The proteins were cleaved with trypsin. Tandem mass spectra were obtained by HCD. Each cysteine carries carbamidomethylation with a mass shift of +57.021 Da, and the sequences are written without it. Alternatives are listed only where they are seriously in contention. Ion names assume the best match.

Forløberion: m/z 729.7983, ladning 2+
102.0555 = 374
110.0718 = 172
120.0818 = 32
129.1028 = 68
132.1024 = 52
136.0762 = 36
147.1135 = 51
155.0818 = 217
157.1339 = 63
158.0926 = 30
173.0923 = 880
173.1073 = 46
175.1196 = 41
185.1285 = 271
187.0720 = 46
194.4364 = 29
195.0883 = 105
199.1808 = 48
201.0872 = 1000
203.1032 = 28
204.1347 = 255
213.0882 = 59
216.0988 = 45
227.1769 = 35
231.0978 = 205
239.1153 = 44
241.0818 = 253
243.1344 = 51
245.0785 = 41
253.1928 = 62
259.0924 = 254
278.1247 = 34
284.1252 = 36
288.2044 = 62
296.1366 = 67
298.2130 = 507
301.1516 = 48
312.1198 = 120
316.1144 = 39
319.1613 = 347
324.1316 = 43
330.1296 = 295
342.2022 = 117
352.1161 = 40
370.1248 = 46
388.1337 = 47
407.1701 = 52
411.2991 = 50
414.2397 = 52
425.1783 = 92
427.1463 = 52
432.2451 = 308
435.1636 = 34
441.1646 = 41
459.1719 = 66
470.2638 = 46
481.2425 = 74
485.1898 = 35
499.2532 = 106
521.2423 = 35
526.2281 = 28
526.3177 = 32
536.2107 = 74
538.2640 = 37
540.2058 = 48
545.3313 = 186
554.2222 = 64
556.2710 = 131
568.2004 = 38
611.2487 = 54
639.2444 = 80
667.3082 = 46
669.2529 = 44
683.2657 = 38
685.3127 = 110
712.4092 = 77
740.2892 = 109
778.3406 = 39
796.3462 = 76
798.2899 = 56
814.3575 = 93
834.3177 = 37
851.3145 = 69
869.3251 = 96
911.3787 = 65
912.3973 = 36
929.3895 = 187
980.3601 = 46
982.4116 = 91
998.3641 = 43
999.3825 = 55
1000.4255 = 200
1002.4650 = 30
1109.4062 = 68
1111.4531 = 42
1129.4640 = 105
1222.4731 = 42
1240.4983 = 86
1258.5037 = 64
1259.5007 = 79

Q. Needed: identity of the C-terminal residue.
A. L/I, leucine or isoleucine.

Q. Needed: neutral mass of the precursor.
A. 1457.582 Da [(m/z − 1.00728) × 2].

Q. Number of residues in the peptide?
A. 13 residues.

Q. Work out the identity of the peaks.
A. 132.1024 -> y1 | 499.2532 -> y4 | 556.2710 -> y5 | 685.3127 -> y6 | 814.3575 -> y7 | 929.3895 -> y8 | 1000.4255 -> y9 | 1129.4640 -> y10 | 1258.5037 -> y11 | 201.0872 -> b2 | 330.1296 -> b3 | 459.1719 -> b4 | 243.1344 -> y2-H2O | 481.2425 -> y4-H2O | 538.2640 -> y5-H2O | 667.3082 -> y6-H2O | 796.3462 -> y7-H2O | 911.3787 -> y8-H2O | 982.4116 -> y9-H2O | 1111.4531 -> y10-H2O | 1240.4983 -> y11-H2O | 312.1198 -> b3-H2O | 441.1646 -> b4-H2O | 540.2058 -> b10-H2O²⁺ | 173.0923 -> a2 | 278.1247 -> int. GHT-H2O | 296.1366 -> int. GHT | 316.1144 -> int. EAD | 324.1316 -> int. EGH | 370.1248 -> int. EEE-H2O | 388.1337 -> int. EEE | 425.1783 -> int. EGHT | 102.0555 -> immonium E | 110.0718 -> immonium H | 1259.5007 -> y11 13C

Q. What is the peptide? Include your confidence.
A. AEEEADEEGHTEL
Match confidence: 99%

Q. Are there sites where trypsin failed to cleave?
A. No missed cleavages.

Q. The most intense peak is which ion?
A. The signal at m/z 201.0872 corresponds to b2, namely the first 2 residues (AE), charge 1+.

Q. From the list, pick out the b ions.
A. b2, b3 and b4.